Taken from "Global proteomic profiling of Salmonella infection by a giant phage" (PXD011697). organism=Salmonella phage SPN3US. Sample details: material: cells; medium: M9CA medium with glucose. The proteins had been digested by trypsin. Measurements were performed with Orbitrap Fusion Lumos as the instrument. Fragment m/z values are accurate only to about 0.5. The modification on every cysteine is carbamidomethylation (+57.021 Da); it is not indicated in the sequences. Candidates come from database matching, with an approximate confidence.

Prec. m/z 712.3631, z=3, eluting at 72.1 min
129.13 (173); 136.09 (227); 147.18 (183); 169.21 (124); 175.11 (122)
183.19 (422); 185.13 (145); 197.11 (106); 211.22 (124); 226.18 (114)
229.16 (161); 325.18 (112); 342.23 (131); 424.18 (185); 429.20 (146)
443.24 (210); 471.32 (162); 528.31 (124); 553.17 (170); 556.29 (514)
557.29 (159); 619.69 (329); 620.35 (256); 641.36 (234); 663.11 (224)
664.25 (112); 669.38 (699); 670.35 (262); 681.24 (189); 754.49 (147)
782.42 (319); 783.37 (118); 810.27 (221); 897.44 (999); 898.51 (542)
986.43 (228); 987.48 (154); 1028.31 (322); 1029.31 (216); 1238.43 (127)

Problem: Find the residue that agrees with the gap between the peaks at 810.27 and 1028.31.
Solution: Subtraction gives 218.04, which matches the residue mass of tryptophan (W) with dioxidation (218.07).

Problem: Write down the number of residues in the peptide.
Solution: The peptide has 17 residues.

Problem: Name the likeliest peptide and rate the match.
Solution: RTQGLLLDPIW[+31.9898]EQENYK
Probability correct: 90%

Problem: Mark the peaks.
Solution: 129.13 -> a1 or y1-H2O | 136.09 -> immonium Y | 147.18 -> y1 | 424.18 -> y3 | 443.24 -> b4 | 528.31 -> a5 | 553.17 -> y4 | 556.29 -> b5 | 557.29 -> b5 13C | 619.69 -> y9^2 | 641.36 -> a6 | 663.11 -> b11^2 or y5-H2O | 669.38 -> b6 | 670.35 -> b6 13C | 681.24 -> y5 | 782.42 -> b7 | 783.37 -> b7 13C | 810.27 -> y6 | 897.44 -> b8 | 898.51 -> b8 13C | 986.43 -> b16-NH3^2 or b16-H2O^2 | 1028.31 -> y7 | 1029.31 -> y7 13C | 1238.43 -> y9

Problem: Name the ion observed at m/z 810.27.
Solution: The peak at m/z 810.27 is y6: the last 6 residues (EQENYK), charge 1+.

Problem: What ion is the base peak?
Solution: The peak at m/z 897.44 is b8: the first 8 residues (RTQGLLLD), charge 1+.

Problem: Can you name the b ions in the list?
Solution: b4, b5, b6, b7 and b8.